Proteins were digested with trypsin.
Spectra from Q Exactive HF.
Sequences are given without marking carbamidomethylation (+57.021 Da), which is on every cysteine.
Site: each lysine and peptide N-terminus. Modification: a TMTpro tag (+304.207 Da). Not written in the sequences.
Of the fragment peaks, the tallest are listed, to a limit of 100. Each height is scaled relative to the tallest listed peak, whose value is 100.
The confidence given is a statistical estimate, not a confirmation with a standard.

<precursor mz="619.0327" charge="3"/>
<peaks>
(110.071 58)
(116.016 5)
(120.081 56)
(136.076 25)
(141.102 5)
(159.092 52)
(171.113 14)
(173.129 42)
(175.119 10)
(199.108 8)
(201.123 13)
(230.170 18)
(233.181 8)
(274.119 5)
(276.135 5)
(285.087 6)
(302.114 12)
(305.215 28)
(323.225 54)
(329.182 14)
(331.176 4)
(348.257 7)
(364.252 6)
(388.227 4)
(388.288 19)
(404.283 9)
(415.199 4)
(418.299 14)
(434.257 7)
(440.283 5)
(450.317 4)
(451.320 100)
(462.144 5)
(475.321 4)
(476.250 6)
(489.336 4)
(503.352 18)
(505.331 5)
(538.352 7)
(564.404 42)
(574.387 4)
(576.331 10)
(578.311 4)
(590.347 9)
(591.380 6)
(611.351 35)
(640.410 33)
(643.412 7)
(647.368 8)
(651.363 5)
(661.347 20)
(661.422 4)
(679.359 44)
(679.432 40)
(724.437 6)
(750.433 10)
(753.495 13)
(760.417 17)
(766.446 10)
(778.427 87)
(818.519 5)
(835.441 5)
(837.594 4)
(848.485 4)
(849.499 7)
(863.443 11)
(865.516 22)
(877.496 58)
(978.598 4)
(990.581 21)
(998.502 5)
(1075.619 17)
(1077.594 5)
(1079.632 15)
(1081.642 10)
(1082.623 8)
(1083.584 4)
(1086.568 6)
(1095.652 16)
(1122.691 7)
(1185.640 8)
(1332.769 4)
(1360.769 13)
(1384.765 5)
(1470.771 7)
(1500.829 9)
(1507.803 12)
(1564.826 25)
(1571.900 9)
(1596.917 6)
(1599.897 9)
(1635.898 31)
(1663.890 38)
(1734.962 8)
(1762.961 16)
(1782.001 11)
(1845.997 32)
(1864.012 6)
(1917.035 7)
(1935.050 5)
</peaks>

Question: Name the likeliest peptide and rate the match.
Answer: ESGTVVLWDLK
Probability: 99%

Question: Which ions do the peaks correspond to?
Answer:
451.320	y1
564.404	y2
679.432	y3
865.516	y4
978.598	y5
434.257	b1
578.311	b3
679.359	b4
778.427	b5
877.496	b6
990.581	b7
661.422	y3-H2O
848.485	y4-NH3
661.347	b4-H2O
760.417	b5-H2O
651.363	a4
750.433	a5
849.499	a6
415.199	internal-LWD
159.092	W immonium
305.215	tag ion